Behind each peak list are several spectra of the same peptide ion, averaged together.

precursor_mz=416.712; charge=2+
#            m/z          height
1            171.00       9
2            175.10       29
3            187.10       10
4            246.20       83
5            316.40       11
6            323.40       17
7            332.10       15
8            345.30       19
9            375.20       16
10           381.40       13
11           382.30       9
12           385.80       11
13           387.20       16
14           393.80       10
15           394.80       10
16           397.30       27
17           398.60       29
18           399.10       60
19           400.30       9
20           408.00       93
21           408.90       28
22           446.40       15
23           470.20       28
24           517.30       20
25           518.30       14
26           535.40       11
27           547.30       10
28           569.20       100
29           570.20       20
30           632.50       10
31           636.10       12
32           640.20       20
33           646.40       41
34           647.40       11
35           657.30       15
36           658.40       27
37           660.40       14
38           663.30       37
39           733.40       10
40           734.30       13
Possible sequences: {"VSEAAEAR": "near certain"}
Mods: none
Bonds covered: 7 of 7
Protein match: Siroheme synthase (cysG, P0AEA8)
Protein positions: 89-96
Species: Escherichia coli
Order not fixed by the main ion series: none
What each peak is: 175.10 y1, 187.10 b2, 246.20 y2, 375.20 y3, 387.20 b4, 408.00 precursor-H2O++, 446.40 y4, 517.30 y5, 569.20 b6-H2O, 570.20 b6-H2O iso1, 646.40 y6, 647.40 y6 iso1, 658.40 b7, 733.40 y7

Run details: The sample was prepared from Escherichia coli. The peptide ions were fragmented by CID. The fragment scans are low resolution (about ±0.5 m/z).